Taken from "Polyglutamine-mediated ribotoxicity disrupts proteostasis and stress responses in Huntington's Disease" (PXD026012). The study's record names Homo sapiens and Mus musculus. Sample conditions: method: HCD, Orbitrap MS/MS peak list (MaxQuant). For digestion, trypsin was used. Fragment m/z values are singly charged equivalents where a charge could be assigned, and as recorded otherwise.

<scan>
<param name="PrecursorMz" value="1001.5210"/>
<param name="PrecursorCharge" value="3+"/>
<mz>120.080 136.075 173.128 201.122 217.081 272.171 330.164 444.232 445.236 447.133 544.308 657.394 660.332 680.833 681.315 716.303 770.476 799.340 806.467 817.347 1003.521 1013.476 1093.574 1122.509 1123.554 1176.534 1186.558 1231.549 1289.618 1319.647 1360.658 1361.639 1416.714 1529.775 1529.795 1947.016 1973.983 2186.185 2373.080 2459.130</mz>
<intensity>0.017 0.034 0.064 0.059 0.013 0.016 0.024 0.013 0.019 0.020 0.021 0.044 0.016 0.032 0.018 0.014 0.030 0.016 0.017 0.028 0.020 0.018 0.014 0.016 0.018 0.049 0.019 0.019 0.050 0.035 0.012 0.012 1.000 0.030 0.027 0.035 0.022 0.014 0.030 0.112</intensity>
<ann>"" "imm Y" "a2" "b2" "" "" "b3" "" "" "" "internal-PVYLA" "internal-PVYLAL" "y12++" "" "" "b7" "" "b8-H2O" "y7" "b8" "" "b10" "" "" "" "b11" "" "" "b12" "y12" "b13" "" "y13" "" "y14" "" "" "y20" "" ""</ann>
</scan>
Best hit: TVEEGAETPVYLALLPPDATEPHGQLVR, 90%
Modified residues: none | Formula: C134H212N34O44 | Precursor mass error: +0.5 ppm | Intensity explained: 75% | Bond coverage: 12 of 27 | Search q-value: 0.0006 | Protein's organism: Mus musculus | Measured neutral mass: 3001.541 Da